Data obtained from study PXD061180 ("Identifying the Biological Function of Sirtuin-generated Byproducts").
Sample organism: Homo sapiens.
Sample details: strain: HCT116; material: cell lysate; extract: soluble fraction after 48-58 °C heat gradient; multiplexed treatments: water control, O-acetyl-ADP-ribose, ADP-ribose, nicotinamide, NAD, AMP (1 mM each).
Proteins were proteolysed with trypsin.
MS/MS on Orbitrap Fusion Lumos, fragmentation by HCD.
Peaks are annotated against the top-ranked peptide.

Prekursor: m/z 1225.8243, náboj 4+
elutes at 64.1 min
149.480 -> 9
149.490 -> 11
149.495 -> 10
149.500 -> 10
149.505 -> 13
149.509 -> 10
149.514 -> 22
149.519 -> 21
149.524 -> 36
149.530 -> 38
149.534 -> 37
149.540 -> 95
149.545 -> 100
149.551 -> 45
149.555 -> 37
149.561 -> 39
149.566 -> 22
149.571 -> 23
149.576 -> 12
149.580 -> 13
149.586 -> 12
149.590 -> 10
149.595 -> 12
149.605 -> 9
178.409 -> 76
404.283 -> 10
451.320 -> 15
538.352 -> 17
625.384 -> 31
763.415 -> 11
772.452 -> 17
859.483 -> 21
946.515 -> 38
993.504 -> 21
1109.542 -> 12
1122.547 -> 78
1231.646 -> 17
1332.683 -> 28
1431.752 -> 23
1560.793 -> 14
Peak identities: 451.320: y1 +K(+304.21) | 538.352: y2 +S | 625.384: y3 +S | 772.452: y4 +F | 859.483: y5 +S | 946.515: y6 +S | 1231.646: y9 +GDI | 1109.542: y20 2+ | 404.283: b1 +(+304.21)-V | 763.415: b4 +TEE | 993.504: b6 +TE | 1122.547: b7 +E | 1332.683: b9 +PI | 1431.752: b10 +V | 1560.793: b11 +E
Suggested sequence: (+304.21)-VTEETEEPIVEC(+57.02)QEC(+57.02)ETEVSPSQTGGSSGDLGDISSFSSK(+304.21)
Probability correct: 90%
Runners-up: none
Molecular formula: C190[13C]14H325N47[15N]4O83S2
Mass error: +2.2 ppm
Intensity explained: 33%
Bonds covered: 15 of 39
From protein: TP53-binding protein 1 (TP53BP1, Q12888)
Position in protein: 1269-1308
Residues the ladder does not order: T2-E4, T5-E6, P8-I9, C12-S20, P21-L31, G32-I34